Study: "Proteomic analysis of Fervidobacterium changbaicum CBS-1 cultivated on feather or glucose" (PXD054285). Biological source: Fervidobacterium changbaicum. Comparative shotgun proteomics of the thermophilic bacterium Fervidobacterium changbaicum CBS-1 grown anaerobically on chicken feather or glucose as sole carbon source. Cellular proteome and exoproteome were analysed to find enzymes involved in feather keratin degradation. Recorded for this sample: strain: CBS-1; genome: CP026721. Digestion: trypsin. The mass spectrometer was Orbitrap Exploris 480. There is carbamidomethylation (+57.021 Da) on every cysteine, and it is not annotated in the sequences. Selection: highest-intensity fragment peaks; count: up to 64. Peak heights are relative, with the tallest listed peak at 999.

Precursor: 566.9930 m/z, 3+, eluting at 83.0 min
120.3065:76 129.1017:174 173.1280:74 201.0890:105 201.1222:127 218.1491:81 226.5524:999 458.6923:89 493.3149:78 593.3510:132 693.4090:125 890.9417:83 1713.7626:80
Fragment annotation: {"218.1491": "y2", "493.3149": "y9++", "593.3510": "y11++", "693.4090": "y13++", "201.0890": "b2", "129.1017": "y1-H2O", "201.1222": "y2-NH3"}
Potential peptides:
1) EALSLAEKEVNAILAK, 0.90
Monoisotopic mass: 1697.9564 Da
Error: +0.5 ppm
Bond coverage: 5 of 15
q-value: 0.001
Protein match: Sugar ABC transporter substrate-binding protein (CBS1_02555, A0ABX5QQX7)
Measured neutral mass: 1697.957 Da
Order not shown by the fragments: E1-A2, S4-L5, A6-E7, K8-L14, A15-K16